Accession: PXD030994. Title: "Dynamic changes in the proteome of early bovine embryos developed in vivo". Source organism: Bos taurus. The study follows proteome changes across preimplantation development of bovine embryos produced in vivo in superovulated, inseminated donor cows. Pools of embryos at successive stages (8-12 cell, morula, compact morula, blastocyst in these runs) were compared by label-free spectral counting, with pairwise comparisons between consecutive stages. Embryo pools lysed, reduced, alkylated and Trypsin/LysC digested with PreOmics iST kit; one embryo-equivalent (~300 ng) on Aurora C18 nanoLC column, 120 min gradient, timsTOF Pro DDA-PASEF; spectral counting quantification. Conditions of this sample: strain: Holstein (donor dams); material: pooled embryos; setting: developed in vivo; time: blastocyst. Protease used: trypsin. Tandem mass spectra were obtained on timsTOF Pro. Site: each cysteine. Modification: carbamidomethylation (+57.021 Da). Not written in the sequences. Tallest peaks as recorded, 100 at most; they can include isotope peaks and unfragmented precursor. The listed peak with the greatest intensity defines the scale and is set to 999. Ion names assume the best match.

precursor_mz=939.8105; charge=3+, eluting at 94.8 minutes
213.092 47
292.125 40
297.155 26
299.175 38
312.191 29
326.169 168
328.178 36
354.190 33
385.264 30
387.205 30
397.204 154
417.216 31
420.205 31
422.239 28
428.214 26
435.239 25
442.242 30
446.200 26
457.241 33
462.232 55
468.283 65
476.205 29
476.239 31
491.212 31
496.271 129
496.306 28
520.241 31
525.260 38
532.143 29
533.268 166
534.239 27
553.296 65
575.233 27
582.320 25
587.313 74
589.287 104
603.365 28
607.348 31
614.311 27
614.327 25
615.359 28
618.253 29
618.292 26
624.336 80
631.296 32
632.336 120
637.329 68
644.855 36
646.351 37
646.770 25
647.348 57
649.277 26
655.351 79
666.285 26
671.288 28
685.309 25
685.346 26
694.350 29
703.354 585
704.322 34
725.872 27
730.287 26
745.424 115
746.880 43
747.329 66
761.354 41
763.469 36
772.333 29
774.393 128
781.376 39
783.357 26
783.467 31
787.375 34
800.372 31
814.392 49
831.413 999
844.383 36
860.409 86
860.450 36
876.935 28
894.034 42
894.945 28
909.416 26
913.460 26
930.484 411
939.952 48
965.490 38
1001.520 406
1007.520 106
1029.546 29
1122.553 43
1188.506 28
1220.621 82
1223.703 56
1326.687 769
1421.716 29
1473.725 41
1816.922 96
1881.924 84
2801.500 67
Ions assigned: 831.413 [y9+]; 1326.687 [y14+]; 703.354 [y7+]; 930.484 [y10+]; 1001.520 [y11+]; 326.169 [internal-PDL]; 533.268 [b6+]; 397.204 [internal-PDLA]; 496.271 [internal-PDLAV]; 774.393 [y8+]; 632.336 [b7+]; 745.424 [b8+]; 1007.520 [b10+]; 589.287 [y6-NH3+]; 1816.922 [b18+]; 1220.621 [b12+]; 553.296 [internal-PDLAVG]; 462.232 [b5+]; 814.392 [y9-NH3+]; 1473.725 [b15-H2O+]; 292.125 [b3+]; 860.450 [b9+]; 420.205 [y4+]; 428.214 [internal-PSVGS]; 913.460 [y10-NH3+]; 685.346 [y7-H2O+]; 614.327 [b7-H2O+]
Best match: FGSAVAVLDFNVDGVPDLAVGAPSVGSEK - very high
Modifications: none
Theoretical neutral mass: 2816.4232 Da
Error: -4.8 ppm
Explained intensity: 65%
Bonds covered: 15 of 28
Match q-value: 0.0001
Protein match: Phosphatidylinositol-glycan-specific phospholipase D (GPLD1, P80109)
Organism: Bos taurus
Neutral mass: 2816.410 Da
Residues the ladder does not order: F1-S3, A4-V5, N11-V12, D13-V15, P16-L18, P23-V25, G26-K29